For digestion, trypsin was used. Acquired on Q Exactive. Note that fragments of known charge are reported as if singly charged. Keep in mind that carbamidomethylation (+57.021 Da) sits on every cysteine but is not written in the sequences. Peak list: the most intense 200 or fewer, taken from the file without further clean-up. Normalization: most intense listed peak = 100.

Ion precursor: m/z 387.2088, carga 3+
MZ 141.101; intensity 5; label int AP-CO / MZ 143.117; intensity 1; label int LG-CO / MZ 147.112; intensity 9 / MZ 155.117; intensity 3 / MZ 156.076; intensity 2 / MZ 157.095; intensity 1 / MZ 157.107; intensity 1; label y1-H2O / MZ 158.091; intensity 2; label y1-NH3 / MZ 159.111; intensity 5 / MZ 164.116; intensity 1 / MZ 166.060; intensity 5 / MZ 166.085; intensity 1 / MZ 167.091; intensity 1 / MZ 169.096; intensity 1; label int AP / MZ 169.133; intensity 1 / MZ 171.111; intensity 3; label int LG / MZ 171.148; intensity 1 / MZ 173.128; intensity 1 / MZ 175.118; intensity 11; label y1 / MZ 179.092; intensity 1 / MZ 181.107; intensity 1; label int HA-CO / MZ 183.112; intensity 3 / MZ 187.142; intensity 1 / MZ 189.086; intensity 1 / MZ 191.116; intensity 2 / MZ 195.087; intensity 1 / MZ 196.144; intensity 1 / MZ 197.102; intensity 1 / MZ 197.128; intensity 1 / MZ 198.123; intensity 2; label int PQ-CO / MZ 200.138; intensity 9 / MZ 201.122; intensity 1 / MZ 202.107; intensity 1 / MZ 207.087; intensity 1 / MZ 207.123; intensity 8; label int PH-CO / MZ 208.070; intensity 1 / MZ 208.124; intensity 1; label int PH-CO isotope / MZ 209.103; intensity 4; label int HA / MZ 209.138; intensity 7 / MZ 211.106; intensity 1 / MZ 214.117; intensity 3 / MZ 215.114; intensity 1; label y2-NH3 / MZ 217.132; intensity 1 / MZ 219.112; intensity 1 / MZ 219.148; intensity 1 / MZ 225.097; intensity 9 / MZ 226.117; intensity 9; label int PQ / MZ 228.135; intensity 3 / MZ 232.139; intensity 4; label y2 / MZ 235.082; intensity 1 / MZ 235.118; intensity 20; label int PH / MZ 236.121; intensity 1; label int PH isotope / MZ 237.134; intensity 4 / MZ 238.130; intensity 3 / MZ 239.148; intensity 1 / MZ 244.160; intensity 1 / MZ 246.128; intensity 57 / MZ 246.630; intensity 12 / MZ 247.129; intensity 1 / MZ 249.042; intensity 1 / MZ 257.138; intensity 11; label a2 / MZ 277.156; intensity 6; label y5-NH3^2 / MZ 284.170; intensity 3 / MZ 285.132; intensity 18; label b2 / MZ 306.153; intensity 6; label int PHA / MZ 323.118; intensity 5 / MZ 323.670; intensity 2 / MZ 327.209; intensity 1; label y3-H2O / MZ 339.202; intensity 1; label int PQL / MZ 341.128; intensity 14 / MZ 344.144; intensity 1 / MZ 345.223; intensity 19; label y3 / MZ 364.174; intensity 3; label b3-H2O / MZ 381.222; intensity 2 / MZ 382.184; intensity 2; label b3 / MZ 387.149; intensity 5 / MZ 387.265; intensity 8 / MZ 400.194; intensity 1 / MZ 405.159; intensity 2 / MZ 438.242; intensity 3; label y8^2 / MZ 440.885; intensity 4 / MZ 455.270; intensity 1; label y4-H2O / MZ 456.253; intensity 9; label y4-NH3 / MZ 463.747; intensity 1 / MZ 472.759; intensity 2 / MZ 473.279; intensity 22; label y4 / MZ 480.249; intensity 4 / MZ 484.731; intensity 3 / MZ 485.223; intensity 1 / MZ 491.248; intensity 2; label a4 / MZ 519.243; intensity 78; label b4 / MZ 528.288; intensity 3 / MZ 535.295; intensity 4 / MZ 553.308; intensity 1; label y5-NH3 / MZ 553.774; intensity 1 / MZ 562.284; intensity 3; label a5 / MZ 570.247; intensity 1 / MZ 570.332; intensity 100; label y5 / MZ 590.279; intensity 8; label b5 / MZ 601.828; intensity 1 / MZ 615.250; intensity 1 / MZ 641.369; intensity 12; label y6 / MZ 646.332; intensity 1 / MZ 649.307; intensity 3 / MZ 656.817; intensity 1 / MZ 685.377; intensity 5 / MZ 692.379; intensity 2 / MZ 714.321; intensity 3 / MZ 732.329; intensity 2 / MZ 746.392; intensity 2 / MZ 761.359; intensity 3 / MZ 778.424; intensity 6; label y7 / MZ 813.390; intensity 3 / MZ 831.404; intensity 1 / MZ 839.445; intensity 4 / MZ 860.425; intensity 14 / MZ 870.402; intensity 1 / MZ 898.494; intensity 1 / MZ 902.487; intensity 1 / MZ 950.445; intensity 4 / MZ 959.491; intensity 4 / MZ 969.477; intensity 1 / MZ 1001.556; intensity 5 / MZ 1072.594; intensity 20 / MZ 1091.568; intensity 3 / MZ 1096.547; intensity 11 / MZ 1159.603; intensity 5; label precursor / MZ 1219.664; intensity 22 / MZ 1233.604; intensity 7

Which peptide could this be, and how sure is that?
HFPHAPQLGR (almost certain, 99%)

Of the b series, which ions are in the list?
b2, b3, b4 and b5.

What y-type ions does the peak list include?
y1, y2, y3, y4, y5, y6, y7 and y8.